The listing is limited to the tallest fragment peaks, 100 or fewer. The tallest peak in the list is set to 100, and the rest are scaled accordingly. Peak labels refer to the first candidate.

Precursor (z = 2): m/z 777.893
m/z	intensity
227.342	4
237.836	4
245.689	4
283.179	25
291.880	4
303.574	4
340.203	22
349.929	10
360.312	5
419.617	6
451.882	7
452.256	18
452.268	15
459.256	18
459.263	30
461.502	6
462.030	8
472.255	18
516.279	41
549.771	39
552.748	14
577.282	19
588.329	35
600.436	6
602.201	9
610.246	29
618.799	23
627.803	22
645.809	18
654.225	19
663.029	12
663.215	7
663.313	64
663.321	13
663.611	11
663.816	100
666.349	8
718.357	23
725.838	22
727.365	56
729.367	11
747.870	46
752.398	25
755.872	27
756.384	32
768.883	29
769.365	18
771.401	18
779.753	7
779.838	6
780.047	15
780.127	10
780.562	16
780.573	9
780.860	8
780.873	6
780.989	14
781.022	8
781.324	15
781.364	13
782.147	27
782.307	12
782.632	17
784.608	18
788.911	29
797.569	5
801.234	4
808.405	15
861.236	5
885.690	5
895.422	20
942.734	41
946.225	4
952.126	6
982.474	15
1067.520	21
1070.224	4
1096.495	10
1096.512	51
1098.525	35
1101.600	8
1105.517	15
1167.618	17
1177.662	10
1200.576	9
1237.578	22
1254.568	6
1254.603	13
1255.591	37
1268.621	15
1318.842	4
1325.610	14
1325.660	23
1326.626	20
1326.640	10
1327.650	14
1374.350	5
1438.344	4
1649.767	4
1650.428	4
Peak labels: y4 = 588.33, y6 +GY = 808.41, y8 +SS = 982.47, y10 +GG = 1096.51, y12 +GT = 1254.60, y12++ = 627.80, y13 +A = 1325.61, y13++ = 663.31, y14++ +K = 727.37, b5 = 459.26, b6 +G = 516.28, b12++ = 552.75, y12-NH3 = 1237.58, y12-H2O++ = 618.80, y14-H2O++ = 718.36, b3-H2O = 283.18, b4-H2O = 340.20, b9-H2O = 729.37, parent-H2O++ = 768.88, parent-NH3++ = 769.37, y13++ iso1 = 663.82
Top candidate: TKAGTGGSSGYHYLR
Probability: 99%
Calculated monoisotopic mass: 1553.7587 Da
Share of listed intensity explained: 37%
Bonds covered: 9 of 14
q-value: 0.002
Taxon: Mus musculus
Neutral mass: 1553.771 Da
Residues the ladder does not order: G4-T5, G10-Y11, Y13-R15

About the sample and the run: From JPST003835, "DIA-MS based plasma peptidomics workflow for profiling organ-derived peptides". Organism: Mus musculus. The sample: material: liver; extract: endogenous peptide extract. No protease digestion was performed before the peptides were measured. Note that the instrument was timsTOF HT.